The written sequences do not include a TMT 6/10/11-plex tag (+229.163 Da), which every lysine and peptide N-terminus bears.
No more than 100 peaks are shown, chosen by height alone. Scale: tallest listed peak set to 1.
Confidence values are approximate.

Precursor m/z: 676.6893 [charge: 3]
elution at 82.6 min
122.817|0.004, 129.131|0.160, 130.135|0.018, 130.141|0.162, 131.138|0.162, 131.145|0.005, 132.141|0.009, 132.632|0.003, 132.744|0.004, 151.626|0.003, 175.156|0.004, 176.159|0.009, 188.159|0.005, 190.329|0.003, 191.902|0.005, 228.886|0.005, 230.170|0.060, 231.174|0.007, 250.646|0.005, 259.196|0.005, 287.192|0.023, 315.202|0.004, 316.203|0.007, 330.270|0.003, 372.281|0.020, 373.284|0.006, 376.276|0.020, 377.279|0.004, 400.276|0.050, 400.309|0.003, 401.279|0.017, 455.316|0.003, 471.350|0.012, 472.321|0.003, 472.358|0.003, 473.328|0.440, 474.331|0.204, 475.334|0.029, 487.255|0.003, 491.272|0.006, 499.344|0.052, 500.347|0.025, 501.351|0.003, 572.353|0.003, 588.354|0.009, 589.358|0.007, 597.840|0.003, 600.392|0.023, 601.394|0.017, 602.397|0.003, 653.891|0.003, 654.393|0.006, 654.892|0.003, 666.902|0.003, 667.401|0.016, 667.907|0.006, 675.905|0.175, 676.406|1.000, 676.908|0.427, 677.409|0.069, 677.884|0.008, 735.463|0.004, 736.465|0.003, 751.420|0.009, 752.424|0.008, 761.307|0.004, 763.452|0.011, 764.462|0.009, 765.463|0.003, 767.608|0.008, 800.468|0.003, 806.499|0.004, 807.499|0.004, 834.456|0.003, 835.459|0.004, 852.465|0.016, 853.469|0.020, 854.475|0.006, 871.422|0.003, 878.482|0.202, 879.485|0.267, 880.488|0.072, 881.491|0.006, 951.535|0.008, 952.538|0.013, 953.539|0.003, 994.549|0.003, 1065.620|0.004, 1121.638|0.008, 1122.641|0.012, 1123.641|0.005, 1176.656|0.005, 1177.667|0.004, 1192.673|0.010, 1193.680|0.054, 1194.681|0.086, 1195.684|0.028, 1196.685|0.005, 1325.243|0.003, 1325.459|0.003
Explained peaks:
  129.13 tag reporter
  130.14 tag reporter
  130.14 tag reporter
  131.14 tag reporter
  131.15 tag reporter
  132.14 tag reporter 13C
  230.17 intact tag
  231.17 intact tag 13C
  572.35 b3
  800.47 b5
  871.42 y7
Ranking: {"TQILDQTQSELTHER": "60%"}
Neutral mass: 2027.046 Da

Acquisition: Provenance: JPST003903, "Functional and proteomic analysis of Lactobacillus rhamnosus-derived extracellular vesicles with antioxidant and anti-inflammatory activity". The specimen is from Lacticaseibacillus rhamnosus. Conditions of this sample: strain: BS-Pro-8 (KCTC 15876BP); material: bacterial vesicles (extracellular vesicles and cell-derived vesicles, pooled); method: TMT 6-plex, nano-LC C18, Orbitrap Exploris 480; tmt channels: extracellular vesicles and cell-derived vesicles. The sample was digested using trypsin. Note that fragmentation was by HCD.